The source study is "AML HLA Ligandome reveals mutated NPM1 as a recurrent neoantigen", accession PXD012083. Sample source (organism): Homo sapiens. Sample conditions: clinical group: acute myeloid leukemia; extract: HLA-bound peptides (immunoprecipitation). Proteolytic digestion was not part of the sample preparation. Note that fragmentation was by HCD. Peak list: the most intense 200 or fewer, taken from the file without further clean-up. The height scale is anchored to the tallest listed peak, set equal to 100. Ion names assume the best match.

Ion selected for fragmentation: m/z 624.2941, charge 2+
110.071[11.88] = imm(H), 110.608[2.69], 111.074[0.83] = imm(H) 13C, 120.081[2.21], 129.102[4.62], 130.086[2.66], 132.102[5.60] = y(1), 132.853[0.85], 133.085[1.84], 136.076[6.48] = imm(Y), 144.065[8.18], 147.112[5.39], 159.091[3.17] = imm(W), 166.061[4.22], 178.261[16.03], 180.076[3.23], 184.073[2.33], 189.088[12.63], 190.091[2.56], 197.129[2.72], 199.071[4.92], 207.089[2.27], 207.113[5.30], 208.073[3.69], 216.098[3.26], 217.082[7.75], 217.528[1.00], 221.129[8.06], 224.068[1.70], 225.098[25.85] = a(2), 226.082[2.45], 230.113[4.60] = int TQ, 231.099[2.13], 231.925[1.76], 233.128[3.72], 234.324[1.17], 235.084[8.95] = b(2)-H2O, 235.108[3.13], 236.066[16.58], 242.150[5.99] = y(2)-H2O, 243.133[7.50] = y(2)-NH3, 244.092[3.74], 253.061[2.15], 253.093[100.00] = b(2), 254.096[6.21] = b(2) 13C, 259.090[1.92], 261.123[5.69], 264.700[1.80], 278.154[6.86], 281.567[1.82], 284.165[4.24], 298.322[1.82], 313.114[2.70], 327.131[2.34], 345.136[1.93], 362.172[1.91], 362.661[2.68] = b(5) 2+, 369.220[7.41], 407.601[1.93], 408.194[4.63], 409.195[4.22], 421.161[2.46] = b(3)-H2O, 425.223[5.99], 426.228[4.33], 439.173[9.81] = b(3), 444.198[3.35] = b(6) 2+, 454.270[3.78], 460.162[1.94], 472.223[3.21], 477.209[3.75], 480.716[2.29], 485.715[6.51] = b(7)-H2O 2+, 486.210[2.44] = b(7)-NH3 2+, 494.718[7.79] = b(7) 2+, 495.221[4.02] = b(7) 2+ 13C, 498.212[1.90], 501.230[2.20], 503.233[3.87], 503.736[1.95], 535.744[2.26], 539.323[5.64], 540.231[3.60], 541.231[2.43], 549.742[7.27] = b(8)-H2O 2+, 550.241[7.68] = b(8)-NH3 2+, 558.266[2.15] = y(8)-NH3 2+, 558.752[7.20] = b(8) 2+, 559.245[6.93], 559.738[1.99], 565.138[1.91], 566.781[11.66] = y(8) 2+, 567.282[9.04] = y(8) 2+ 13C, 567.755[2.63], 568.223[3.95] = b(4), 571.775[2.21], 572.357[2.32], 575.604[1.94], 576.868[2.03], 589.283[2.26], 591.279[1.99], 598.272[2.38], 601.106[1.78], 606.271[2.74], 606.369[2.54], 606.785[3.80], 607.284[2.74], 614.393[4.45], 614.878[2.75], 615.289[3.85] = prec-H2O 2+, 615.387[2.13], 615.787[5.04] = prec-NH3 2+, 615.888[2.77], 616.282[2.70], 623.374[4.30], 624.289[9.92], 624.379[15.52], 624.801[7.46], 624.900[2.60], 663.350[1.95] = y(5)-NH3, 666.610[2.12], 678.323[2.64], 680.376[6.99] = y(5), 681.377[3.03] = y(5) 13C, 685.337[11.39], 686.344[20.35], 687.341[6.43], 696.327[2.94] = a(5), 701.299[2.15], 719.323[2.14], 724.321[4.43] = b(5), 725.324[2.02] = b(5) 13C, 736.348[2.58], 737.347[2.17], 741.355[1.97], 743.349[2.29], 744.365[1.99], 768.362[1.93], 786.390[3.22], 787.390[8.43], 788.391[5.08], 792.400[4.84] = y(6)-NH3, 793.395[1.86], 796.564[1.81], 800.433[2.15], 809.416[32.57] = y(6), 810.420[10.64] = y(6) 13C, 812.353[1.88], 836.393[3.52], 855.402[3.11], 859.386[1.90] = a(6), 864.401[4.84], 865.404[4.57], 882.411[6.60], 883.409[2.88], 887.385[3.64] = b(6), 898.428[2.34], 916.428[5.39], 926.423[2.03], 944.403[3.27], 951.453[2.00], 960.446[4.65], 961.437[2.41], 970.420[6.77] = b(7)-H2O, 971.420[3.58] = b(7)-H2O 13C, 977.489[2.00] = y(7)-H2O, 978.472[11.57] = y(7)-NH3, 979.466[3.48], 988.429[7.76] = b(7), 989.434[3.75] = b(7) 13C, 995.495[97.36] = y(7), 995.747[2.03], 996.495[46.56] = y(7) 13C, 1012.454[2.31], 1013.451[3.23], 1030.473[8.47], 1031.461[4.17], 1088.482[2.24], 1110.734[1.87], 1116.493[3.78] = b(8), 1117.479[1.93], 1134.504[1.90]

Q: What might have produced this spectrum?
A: {"DHWERYTQL": "near certain"}